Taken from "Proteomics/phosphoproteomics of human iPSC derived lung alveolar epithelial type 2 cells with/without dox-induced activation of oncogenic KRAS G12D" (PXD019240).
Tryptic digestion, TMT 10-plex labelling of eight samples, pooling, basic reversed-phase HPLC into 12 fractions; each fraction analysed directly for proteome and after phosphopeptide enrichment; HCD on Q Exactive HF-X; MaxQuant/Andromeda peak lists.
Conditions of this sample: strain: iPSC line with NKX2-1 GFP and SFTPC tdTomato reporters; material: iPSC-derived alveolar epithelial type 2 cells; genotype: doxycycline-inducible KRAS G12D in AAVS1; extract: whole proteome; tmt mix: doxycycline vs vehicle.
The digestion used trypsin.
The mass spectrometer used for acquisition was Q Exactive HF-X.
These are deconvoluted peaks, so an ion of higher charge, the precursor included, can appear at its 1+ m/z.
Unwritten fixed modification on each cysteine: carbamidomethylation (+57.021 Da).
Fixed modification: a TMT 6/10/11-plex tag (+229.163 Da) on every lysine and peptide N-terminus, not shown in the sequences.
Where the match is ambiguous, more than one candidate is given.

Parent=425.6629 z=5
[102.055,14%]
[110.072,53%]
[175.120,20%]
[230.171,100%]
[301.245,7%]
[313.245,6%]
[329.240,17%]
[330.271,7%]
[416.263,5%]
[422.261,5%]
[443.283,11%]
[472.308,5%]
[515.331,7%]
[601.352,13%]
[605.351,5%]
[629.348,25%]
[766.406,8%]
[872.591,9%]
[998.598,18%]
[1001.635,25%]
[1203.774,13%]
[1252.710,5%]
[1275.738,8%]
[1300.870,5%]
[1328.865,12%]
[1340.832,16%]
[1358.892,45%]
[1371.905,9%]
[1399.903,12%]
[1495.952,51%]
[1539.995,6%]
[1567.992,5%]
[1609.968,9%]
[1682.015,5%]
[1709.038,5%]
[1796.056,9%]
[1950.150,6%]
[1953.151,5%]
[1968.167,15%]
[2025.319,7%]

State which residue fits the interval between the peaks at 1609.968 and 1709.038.
A residue mass of 99.068, that of valine (V), matches the observed gap of 99.070.

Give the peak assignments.
mz,ion
175.120,y1 +R
416.263,y3 +LQ
515.331,y4 +V
872.591,y5 +K
1001.635,y6 +E
1358.892,y7 +K
1495.952,y8 +H
1682.015,y10 +GE
1796.056,y11 +N
329.240,b1 +V
443.283,b2 +N
629.348,b4 +GE
766.406,b5 +H
1252.710,b7 +KE
1609.968,b8 +K
1709.038,b9 +V
301.245,a1
472.308,a3
601.352,a4
422.261,parent-NH3^5
102.055,immonium E
110.072,immonium H
230.171,tag ion

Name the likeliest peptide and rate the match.
VNGEHKEKVLQR
Assignment confidence: 0.99
Alternative assignments: none

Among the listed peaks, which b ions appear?
b1, b2, b4, b5, b7, b8 and b9.

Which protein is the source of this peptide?
Ataxin-2-like protein (ATXN2L, Q8WWM7), residues 219 to 230.

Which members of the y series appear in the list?
y1, y3, y4, y5, y6, y7, y8, y10 and y11.

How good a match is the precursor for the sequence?
The calculated m/z equals 425.6629; accordingly, the error equals -0.1 ppm.